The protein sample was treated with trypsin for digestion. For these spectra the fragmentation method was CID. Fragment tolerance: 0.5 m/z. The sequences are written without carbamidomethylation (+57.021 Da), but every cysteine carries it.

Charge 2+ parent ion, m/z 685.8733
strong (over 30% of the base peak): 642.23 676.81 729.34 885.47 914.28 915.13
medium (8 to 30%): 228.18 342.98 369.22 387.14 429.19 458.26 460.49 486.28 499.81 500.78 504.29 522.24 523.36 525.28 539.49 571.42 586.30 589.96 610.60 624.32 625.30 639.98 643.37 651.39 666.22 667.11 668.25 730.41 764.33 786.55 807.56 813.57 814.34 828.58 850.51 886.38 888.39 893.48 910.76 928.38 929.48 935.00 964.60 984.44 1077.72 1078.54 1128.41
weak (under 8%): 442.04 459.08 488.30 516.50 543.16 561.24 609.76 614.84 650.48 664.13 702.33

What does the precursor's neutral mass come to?
From (m/z − 1.00728) × 2 we get 1369.732 Da.

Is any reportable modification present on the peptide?
Modified: yes (a heavy SILAC label on K13).

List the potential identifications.
1) VTWVGVPGATSYK[Label:13C(6)] (prob. 0.99)

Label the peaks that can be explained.
b3-H2O 369.22
b3 387.14
a4 458.26
b4 486.28
y4 504.29
b5-H2O 525.28
b5 543.16
b6-H2O 624.32
b6-H2O 13C 625.30
b6 642.23
b6 13C 643.37
precursor-H2O 2+ 676.81
y7 729.34
y7 13C 730.41
y8 828.58
y9 885.47
y9 13C 886.38
y10 984.44

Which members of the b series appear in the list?
b3, b4, b5 and b6.

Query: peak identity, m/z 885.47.
The signal at m/z 885.47 corresponds to y9, namely the last 9 residues (GVPGATSYK), charge 1+.

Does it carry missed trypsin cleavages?
Count: 0.